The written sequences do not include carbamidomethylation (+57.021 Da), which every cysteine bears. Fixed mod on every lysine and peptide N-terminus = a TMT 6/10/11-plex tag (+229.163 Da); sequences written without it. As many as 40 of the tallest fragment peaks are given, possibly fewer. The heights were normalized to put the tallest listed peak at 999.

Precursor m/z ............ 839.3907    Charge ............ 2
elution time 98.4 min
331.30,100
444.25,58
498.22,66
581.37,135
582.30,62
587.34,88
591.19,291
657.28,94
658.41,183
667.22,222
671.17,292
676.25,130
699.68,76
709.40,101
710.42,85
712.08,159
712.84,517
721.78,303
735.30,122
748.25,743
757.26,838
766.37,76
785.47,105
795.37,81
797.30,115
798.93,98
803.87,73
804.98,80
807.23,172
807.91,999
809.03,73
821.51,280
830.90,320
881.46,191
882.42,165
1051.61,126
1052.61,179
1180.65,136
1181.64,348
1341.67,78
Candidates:
  TLHQGDGLECTAM(ox) (confident)
Mods: oxidation on M13
Molecular formula: C65[13C]4H113N18[15N]O25S2
Calculated monoisotopic mass: 1676.7701 Da
Share of listed intensity explained: 28%
Backbone bonds with an ion: 10 of 12
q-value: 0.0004
Measured neutral mass: 1676.767 Da
Termini: one end was not made by the enzyme
Peaks accounted for: 757.26 = b12^2+, 721.78 = b11^2+, 881.46 = b6, 1180.65 = b9, 581.37 = b3, 1051.61 = b8, 797.30 = y7, 709.40 = b4, 331.30 = b1, 766.37 = b5, 498.22 = y4, 582.30 = b3 13C, 444.25 = b2

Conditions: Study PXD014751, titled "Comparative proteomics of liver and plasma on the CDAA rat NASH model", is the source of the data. Organism(s): Rattus norvegicus. Experimental condition: strain: Han Wistar (RjHan:WI); time: 12 weeks on diet; diet: CDAA and CSAA animals mixed in one TMT plex. The protein sample was treated with trypsin for digestion. Tandem mass spectra were obtained on Orbitrap Fusion Lumos by means of CID fragmentation. MS2 resolution: low (0.5 m/z tolerance).